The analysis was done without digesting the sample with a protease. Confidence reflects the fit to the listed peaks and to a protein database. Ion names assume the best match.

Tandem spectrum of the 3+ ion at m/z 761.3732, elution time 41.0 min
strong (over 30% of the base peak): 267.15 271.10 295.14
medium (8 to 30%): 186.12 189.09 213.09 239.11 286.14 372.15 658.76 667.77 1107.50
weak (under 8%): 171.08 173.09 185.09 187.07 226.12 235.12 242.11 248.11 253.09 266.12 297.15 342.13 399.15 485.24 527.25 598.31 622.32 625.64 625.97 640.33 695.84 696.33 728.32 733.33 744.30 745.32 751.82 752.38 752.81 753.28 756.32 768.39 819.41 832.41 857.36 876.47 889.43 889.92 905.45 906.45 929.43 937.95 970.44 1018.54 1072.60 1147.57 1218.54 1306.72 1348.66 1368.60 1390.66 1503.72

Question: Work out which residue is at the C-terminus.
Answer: D = aspartate.

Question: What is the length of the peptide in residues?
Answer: Residue count: 19.

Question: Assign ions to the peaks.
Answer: internal PD-CO = 185.09 | internal GK = 186.12 | internal EG = 187.07 | internal PD = 213.09 | internal TH = 239.11 | y2-H2O = 253.09 | internal QH = 266.12 | a2 = 267.15 | y2 = 271.10 | b2 = 295.14 | internal PDE = 342.13 | y3 = 372.15 | internal PDEG = 399.15 | y4 = 485.24 | internal PDEGK = 527.25 | y16^3 = 625.64 | y16^3 13C = 625.97 | internal PDEGKL = 640.33 | y6 = 728.32 | y7 = 857.36 | y15^2 = 889.43 | y16-NH3^2 = 929.43 | y16^2 = 937.95 | y8 = 970.44 | y9 = 1107.50 | y10-NH3 = 1218.54 | y11 = 1348.66

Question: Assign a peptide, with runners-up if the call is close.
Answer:
  FFLPDEGKLQHLENELTHD (confidence 99%)